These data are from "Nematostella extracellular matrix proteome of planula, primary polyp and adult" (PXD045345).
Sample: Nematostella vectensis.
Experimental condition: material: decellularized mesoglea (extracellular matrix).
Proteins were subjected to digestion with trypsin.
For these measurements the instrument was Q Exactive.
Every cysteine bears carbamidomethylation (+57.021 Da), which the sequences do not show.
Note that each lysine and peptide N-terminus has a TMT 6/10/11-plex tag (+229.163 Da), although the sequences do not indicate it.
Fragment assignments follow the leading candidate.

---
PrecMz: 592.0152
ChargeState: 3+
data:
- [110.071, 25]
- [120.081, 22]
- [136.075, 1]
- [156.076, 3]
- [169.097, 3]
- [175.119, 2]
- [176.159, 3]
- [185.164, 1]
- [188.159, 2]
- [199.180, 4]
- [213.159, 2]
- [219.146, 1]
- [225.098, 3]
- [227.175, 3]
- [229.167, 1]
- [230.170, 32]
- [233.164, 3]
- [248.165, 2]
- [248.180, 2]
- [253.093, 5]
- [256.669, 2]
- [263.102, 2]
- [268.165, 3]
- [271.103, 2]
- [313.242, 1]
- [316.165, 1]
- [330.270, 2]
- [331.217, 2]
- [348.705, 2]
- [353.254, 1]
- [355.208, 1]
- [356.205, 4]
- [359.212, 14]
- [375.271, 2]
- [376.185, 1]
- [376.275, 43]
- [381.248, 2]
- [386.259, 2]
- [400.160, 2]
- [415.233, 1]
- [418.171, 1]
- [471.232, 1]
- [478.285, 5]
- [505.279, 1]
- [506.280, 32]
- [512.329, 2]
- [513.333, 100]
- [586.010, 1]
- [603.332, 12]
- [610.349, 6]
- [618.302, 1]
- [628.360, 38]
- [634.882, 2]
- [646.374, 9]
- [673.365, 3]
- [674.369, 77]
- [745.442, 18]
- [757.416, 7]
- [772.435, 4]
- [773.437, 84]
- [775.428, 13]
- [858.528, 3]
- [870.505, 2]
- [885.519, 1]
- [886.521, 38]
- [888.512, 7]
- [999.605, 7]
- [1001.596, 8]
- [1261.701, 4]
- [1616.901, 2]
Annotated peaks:
ion	m/z
imm(H)	110.071
imm(F)	120.081
PA internal	169.097
VL-CO internal	185.164
LL-CO internal	199.180
VL internal	213.159
DH-CO internal	225.098
LL internal	227.175
whole tag	230.170
DH internal	253.093
FD internal	263.102
PAV internal	268.165
FPA internal	316.165
a1	331.217
b1	359.212
LFD internal	376.185
y1	376.275
PAVL internal	381.248
FDH internal	400.160
FPAV internal	415.233
a2	478.285
b2	506.280
y2	513.333
precursor-H2O(3+)	586.010
b3	603.332
y3-H2O	610.349
y3	628.360
y9(2+)	634.882
a4	646.374
b4	674.369
a5	745.442
y4-H2O	757.416
b5	773.437
y4	775.428
a6	858.528
y5-H2O	870.505
b6	886.521
y5	888.512
b7	999.605
y6	1001.596
b9	1261.701
Peptide call: EFPAVLLFDHK, probability 99%
Theoretical neutral mass: 1773.0231 Da
Error: +0.4 ppm
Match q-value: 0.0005
Protein match: Thioredoxin domain-containing protein (NEMVEDRAFT_v1g199788, A7RNN7)
Protein positions: 223-233
Organism: Nematostella vectensis
Observed mass: 1773.024 Da